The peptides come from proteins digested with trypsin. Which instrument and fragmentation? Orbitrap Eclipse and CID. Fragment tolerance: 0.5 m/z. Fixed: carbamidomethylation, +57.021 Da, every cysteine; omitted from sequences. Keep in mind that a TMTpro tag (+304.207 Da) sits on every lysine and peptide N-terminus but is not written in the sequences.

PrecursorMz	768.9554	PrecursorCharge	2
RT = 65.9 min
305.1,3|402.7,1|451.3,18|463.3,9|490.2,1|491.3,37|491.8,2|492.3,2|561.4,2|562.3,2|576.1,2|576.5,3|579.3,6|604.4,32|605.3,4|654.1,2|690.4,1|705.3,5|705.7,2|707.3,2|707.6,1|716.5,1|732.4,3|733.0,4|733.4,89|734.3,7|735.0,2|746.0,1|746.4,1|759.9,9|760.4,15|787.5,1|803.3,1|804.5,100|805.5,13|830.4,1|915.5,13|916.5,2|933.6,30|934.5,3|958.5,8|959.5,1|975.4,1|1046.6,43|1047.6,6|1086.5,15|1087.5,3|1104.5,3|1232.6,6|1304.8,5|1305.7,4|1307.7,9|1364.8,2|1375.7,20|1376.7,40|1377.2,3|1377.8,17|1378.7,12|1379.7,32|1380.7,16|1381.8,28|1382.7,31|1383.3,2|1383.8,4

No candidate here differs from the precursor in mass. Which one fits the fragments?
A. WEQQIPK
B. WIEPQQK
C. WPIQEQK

Answer: B
b and y ion matches: 4 for A, 13 for B and 6 for C.

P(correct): 0.99
Explained peaks: 804.5 (y4), 733.4 (b3), 1046.6 (y6), 491.3 (b1), 604.4 (b2), 933.6 (y5), 451.3 (y1), 1086.5 (b6), 805.5 (y4 13C), 915.5 (y5-H2O), 463.3 (a1), 759.9 (p-H2O^2), 958.5 (b5), 734.3 (b3 13C), 1047.6 (y6 13C), 579.3 (y2), 705.3 (a3), 605.3 (b2 13C), 1087.5 (b6 13C), 934.5 (y5 13C), 576.5 (a2), 562.3 (y2-NH3), 561.4 (y2-H2O), 959.5 (b5 13C)